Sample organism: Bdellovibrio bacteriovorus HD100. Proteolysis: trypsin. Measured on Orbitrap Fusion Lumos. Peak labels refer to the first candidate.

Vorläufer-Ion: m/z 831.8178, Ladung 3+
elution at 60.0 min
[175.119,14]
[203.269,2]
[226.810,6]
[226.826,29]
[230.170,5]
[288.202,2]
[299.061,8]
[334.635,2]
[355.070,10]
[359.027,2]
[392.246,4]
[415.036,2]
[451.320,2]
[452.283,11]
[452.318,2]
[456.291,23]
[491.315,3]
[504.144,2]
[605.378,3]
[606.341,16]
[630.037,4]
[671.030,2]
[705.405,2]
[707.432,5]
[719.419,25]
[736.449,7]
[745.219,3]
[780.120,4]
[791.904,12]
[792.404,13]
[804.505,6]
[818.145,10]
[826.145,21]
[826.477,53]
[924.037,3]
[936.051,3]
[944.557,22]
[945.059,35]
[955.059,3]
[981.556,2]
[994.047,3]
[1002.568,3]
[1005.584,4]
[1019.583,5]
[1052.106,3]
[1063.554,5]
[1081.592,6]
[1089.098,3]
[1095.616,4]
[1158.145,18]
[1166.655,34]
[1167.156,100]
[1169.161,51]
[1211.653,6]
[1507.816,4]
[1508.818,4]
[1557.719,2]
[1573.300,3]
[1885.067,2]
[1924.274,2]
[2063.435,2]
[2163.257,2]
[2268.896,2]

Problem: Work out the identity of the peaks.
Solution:
y1: 175.119
y2: 288.202
y4: 456.291
y15²⁺: 944.557
y15³⁺: 630.037
b1: 392.246
b2: 491.315
b3: 606.341
b4: 705.405
b6: 981.556
b7²⁺: 707.432
b13²⁺: 955.059
b14²⁺: 1019.583
y11-NH3: 1063.554
y15-NH3²⁺: 936.051
precursor-NH3³⁺: 826.145
precursor-NH3³⁺ M+1: 826.477
y15²⁺ M+1: 945.059

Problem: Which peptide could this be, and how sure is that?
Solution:
- [+304.2071]-SVDVYLK[+304.2071]GPGAGREPAIR	confident, 99%